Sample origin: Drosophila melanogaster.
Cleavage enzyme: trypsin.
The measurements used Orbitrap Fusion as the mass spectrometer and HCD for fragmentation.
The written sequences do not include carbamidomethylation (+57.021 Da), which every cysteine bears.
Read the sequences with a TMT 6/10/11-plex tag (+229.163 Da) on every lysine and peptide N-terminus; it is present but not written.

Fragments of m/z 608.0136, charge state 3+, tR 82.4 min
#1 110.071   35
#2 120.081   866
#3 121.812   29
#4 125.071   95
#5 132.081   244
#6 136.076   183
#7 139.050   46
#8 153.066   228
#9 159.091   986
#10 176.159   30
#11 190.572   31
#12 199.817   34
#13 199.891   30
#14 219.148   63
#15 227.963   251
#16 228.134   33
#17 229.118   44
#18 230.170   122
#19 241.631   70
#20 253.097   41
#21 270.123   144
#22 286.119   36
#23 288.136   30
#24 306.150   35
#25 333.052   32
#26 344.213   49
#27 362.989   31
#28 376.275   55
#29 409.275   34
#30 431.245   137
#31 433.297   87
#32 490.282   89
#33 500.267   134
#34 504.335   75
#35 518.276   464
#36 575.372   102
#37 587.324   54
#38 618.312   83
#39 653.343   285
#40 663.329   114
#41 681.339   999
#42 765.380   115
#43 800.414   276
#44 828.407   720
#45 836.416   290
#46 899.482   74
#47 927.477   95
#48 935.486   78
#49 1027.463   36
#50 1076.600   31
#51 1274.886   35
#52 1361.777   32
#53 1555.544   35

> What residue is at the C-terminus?
K, that is, lysine.

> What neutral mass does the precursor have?
1821.019 Da = 3 × (m/z − 1.00728).

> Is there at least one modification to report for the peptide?
No, nothing to report.

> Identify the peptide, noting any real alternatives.
CIDFAVQALAAGK
Confidence: 0.99

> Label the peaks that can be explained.
120.081 is immonium F | 230.170 is tag ion | 376.275 is y1 | 433.297 is y2 | 504.335 is y3 | 575.372 is y4 | 618.312 is b3 | 765.380 is b4 | 836.416 is b5 | 935.486 is b6

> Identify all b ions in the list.
b3, b4, b5 and b6.

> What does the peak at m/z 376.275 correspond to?
The ion at m/z 376.275 is y1, corresponding to the last residue (K), charge 1+.